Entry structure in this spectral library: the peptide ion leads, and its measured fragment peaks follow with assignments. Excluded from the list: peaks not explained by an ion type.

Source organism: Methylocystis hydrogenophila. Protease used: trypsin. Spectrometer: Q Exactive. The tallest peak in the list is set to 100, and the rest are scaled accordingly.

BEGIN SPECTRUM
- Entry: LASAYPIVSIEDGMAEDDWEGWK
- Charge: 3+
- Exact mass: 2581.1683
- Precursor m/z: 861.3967
mz	Height	Annotation
183.150	36.3	PI-28 internal
185.129	35.5	b2
201.124	22.1	SI internal
211.144	37.7	PI internal
254.150	12.6	b3-18
272.161	11.1	b3
310.213	34.8	PIV internal
322.141	10.0	SAY internal
325.188	28.1	b4-18
333.193	13.6	y2
343.198	11.0	b4
374.208	9.3	YPI internal
390.214	51.0	y3
393.177	14.6	ASAY internal
397.246	17.6	PIVS internal
478.266	22.6	a5
488.251	13.1	b5-18
506.261	29.4	b5
519.257	26.5	y4
603.313	17.5	b6
639.375	12.4	PIVSIE internal
705.334	44.7	y5
716.398	21.1	b7
797.455	9.8	b8-18
815.469	20.0	b8
820.363	36.5	y6
884.491	19.0	b9-18
935.389	69.6	y7
1135.470	100.0	y9
1266.508	27.6	y10
1316.676	9.6	b13
1323.535	29.3	y11
1438.559	73.7	y12
1567.603	53.0	y13
1767.720	14.4	y15
END SPECTRUM
Confidence in the match: secure